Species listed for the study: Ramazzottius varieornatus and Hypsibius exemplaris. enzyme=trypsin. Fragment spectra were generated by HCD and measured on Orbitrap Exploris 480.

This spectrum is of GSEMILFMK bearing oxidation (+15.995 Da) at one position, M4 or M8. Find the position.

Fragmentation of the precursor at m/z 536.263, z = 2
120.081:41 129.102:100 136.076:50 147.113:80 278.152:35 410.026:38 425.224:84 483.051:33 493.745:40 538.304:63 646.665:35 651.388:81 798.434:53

It sits on M4: GSEM[Oxidation]ILFMK. The assignment to M4 agrees with y3 at 425.224, y4 at 538.304 and y5 at 651.388, while the assignment to M8 does not.

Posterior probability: 0.99
Labelled peaks: [(129.102, "y1-H2O"), (425.224, "y3"), (651.388, "y5"), (147.113, "y1"), (538.304, "y4"), (798.434, "y6"), (120.081, "Imm-F"), (278.152, "y2")]